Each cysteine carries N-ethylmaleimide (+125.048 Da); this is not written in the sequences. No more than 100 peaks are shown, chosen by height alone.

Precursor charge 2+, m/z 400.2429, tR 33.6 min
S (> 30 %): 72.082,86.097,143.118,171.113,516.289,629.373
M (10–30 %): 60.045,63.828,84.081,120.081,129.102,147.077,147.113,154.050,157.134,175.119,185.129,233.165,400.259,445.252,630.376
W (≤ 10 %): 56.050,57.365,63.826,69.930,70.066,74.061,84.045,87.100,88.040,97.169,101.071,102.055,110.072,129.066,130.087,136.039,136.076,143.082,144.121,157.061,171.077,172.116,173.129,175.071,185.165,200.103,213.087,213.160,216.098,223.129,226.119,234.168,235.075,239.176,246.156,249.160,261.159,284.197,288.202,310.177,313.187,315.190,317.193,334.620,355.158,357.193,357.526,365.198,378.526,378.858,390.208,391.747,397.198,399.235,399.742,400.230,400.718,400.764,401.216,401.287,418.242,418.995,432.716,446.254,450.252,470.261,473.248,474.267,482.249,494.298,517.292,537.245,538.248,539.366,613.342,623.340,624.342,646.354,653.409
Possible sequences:
1. AVIAQAAR (99%)
Modifications: none | Formula: C34H62N12O10 | Calculated monoisotopic mass: 798.4712 Da | Mass error: +0.1 ppm | Share of listed intensity explained: 57% | Bond coverage: 6 of 7 | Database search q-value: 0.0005 | Stretches of unproven order: A1-V2
Interpreted peaks: y(1) at 175.119, y(2) at 246.156, y(3) at 317.193, y(4) at 445.252, y(4)(2+) at 223.129, y(5) at 516.289, y(6) at 629.373, y(6)(2+) at 315.190, b(2) at 171.113, b(3) at 284.197, a(2) at 143.118, internal-AA at 143.082, internal-IA-28 at 157.134, internal-IA at 185.129, internal-VI-28 at 185.165, internal-AQ at 200.103, internal-VI at 213.160, internal-IAQ at 313.187, V immonium at 72.082, Q-17 immonium at 84.045, L/I immonium at 86.097, Q immonium at 101.071, L/I immonium+i at 87.100, a(2)+i at 144.121, b(2)+i at 172.116, y(4)+i at 446.254, y(5)+i at 517.292, y(6)+i at 630.376

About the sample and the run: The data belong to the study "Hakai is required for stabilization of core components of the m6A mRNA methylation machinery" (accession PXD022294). Derived from Drosophila melanogaster. The sample: strain: S2R+; material: cells; genotype: control knockdown (lacZ dsRNA). Protease for the digest: trypsin. Data were collected with HCD fragmentation on Q Exactive Plus.